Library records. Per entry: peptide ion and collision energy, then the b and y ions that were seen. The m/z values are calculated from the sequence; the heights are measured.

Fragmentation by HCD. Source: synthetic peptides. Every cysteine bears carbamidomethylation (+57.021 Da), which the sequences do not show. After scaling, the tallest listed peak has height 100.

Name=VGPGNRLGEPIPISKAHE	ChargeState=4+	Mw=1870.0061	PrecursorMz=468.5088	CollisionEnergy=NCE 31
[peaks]
'148.0604' '6.0' = y1;
'157.0972' '14.0' = b2;
'242.6293' '0.4' = y4^2;
'254.1499' '0.2' = b3;
'285.1194' '11.2' = y2;
'291.1613' '0.3' = b6^2;
'311.1714' '0.4' = b4;
'331.1906' '0.7' = y9^3;
'342.6874' '0.7' = y6^2;
'347.7034' '0.3' = b7^2;
'356.1565' '7.7' = y3;
'376.2141' '0.5' = b8^2;
'391.2138' '100.0' = y7^2;
'440.7354' '15.5' = b9^2;
'447.7558' '0.7' = y8^2;
'484.2514' '4.3' = y4;
'489.2618' '8.0' = b10^2;
'496.2822' '13.6' = y9^2;
'529.6386' '0.3' = b16^3;
'539.9617' '2.1' = y15^3;
'545.8038' '3.0' = b11^2;
'571.2834' '32.1' = y5;
'581.3154' '0.6' = b6;
'591.3198' '2.8' = y17^3;
'594.3302' '0.7' = b12^2;
'684.3675' '8.9' = y6;
'694.3882' '0.5' = b14^2;
'781.4203' '71.9' = y7;
'809.4390' '1.9' = y15^2;
'880.4636' '2.6' = b9;
'894.5043' '1.0' = y8;
'1090.6003' '0.3' = b11

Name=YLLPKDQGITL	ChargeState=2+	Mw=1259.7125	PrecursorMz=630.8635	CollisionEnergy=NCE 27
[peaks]
'132.1019' '6.6' = y1;
'233.1496' '62.6' = y2;
'277.1547' '96.9' = b2;
'346.2336' '0.7' = y3;
'390.2387' '16.9' = b3;
'436.2478' '5.8' = y8^2;
'458.2504' '1.0' = b8^2;
'487.2915' '0.9' = b4;
'492.7899' '14.8' = y9^2;
'514.7924' '1.6' = b9^2;
'531.3137' '1.0' = y5;
'565.3162' '7.5' = b10^2;
'646.3406' '0.8' = y6;
'730.4134' '1.0' = b6;
'774.4356' '3.9' = y7;
'858.4720' '2.4' = b7;
'871.4883' '100.0' = y8;
'915.4935' '14.3' = b8;
'984.5724' '32.7' = y9;
'1028.5775' '29.1' = b9;
'1097.6565' '2.1' = y10;
'1129.6252' '4.2' = b10

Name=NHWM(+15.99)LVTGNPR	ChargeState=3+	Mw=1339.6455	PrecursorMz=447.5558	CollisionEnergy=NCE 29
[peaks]
'175.1190' '5.0' = y1;
'252.1091' '10.0' = b2;
'272.1717' '7.4' = y2;
'272.6455' '1.9' = y5^2;
'293.1155' '11.5' = b4^2;
'349.6576' '0.7' = b5^2;
'386.2146' '3.5' = y3;
'438.1884' '9.2' = b3;
'443.2361' '21.4' = y4;
'544.2838' '100.0' = y5;
'545.2791' '22.2' = y9^2;
'585.2238' '46.7' = b4;
'643.3522' '10.3' = y6;
'698.3079' '26.7' = b5;
'756.4363' '1.8' = y7;
'797.3763' '0.8' = b6

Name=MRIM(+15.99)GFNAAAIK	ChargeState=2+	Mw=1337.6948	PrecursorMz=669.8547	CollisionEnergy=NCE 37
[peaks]
'147.1128' '100.0' = y1;
'260.1969' '47.3' = y2;
'288.1489' '9.0' = b2;
'331.2340' '18.2' = y3;
'376.6827' '2.6' = b6^2;
'401.2329' '1.9' = b3;
'402.2711' '7.6' = y4;
'433.7042' '43.0' = b7^2;
'469.2228' '89.8' = b8^2;
'473.3082' '2.1' = y5;
'504.7413' '7.0' = b9^2;
'548.2683' '9.8' = b4;
'605.2898' '6.0' = b5;
'752.3582' '13.8' = b6;
'866.4011' '35.1' = b7;
'937.4382' '43.7' = b8;
'1008.4753' '22.6' = b9;
'1079.5125' '52.3' = b10;
'1192.5966' '2.7' = b11

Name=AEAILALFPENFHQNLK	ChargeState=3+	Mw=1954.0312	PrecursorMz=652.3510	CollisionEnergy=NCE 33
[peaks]
'147.1128' '24.4' = y1;
'201.0870' '68.8' = b2;
'272.1241' '80.0' = b3;
'374.2398' '7.4' = y3;
'385.2082' '26.0' = b4;
'498.2922' '4.0' = b5;
'502.2984' '6.0' = y4;
'563.7856' '100.0' = y9^2;
'569.3293' '7.8' = b6;
'637.3198' '43.2' = y10^2;
'639.3573' '11.5' = y5;
'693.8619' '6.0' = y11^2;
'729.3804' '15.9' = y12^2;
'785.9225' '11.2' = y13^2;
'786.4257' '15.5' = y6;
'848.4281' '7.8' = b15^2;
'900.4686' '11.4' = y7;
'1029.5112' '7.3' = y8;
'1126.5640' '87.0' = y9;
'1273.6324' '14.9' = y10;
'1386.7164' '5.5' = y11

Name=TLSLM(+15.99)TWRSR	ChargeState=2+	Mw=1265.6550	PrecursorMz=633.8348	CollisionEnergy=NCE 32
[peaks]
'175.1190' '87.3' = y1;
'215.1390' '100.0' = b2;
'262.1510' '29.2' = y2;
'302.1711' '66.2' = b3;
'353.1932' '18.2' = y5^2;
'483.2529' '10.3' = y7^2;
'526.7689' '29.1' = y8^2;
'583.3110' '15.1' = y9^2;
'604.3314' '15.8' = y4;
'705.3791' '19.7' = y5;
'1005.5186' '13.3' = b8;
'1092.5507' '17.5' = b9

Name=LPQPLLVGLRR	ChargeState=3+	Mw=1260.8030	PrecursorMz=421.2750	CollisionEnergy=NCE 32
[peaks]
'175.1190' '9.9' = y1;
'211.1441' '8.9' = b2;
'300.7007' '1.6' = y5^2;
'339.2027' '2.3' = b3;
'357.2427' '3.2' = y6^2;
'413.7847' '2.2' = y7^2;
'462.3111' '100.0' = y8^2;
'501.3256' '2.2' = y4;
'526.3404' '15.1' = y9^2;
'574.8668' '20.9' = y10^2;
'923.6149' '2.7' = y8

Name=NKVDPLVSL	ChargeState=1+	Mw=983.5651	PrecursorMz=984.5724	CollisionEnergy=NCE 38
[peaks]
'219.1339' '32.0' = y2;
'243.1452' '79.0' = b2;
'342.2136' '85.7' = b3;
'457.2405' '100.0' = b4;
'528.3392' '40.2' = y5